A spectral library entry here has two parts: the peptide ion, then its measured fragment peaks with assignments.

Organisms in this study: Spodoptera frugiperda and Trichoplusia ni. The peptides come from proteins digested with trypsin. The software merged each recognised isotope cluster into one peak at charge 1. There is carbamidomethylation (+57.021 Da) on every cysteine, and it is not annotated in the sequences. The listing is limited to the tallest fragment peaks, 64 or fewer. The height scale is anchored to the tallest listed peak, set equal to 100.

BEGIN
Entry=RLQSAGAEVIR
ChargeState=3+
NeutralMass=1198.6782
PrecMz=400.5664
Peak m/z  rel. int. Ion
120.08    7
129.07    1
129.10    4
136.08    16
144.63    2
147.11    2
147.42    2
173.09    2
175.12    13        y1
187.11    1
187.14    4
215.14    7
234.14    3         b4-H2O++
235.14    8
253.13    2
270.19    2         b2
271.18    2         y2-NH3
287.22    2
288.20    2         y2
299.12    4
328.51    2
336.51    2
341.66    2
347.66    2
387.27    8         y3
398.25    3         b3
402.96    3
419.00    100
467.27    8         b4-H2O
485.28    8         b4
516.31    12        y4
528.32    6
537.27    12
585.23    2
585.34    2
613.34    10        b6
636.33    2
644.37    22        y6
712.32    6
1134.72   2
END
P(correct): 99%